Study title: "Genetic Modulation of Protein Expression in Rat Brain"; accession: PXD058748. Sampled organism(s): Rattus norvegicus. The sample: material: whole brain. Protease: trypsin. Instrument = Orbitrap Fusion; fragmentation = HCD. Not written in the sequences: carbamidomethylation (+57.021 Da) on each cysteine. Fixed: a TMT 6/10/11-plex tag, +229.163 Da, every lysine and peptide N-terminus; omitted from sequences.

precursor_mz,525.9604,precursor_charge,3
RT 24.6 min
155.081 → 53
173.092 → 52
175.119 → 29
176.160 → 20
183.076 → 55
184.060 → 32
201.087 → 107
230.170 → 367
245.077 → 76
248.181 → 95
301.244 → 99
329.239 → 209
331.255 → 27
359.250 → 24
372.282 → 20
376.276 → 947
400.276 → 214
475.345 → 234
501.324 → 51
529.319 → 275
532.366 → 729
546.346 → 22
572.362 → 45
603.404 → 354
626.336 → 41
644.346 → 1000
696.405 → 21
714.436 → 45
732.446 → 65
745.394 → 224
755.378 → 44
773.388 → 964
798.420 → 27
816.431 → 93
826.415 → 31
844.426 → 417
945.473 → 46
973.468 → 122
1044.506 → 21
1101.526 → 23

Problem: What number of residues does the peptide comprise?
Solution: It has 11 residues.

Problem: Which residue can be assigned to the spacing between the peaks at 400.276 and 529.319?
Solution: gap=129.043; residue=glutamate (E); residue mass=129.043

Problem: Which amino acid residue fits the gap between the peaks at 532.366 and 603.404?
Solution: The gap amounts to 71.038; the matching residue is alanine (A) at residue mass 71.037.

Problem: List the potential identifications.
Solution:
  VAEDEAEAGVK (99%)

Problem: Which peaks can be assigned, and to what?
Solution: 376.28 -> y1, 475.35 -> y2, 532.37 -> y3, 603.40 -> y4, 732.45 -> y5, 329.24 -> b1, 400.28 -> b2, 529.32 -> b3, 644.35 -> b4, 773.39 -> b5, 844.43 -> b6, 973.47 -> b7, 1044.51 -> b8, 1101.53 -> b9, 359.25 -> y1-NH3, 714.44 -> y5-H2O, 626.34 -> b4-H2O, 755.38 -> b5-H2O, 826.42 -> b6-H2O, 301.24 -> a1, 372.28 -> a2, 501.32 -> a3, 745.39 -> a5, 816.43 -> a6, 945.47 -> a7, 173.09 -> internal-AE-CO, 183.08 -> internal-AE-H2O, 201.09 -> internal-AE, 245.08 -> internal-ED, 230.17 -> cleaved tag

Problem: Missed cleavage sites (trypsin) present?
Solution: None present.

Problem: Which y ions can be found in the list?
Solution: y1, y2, y3, y4 and y5.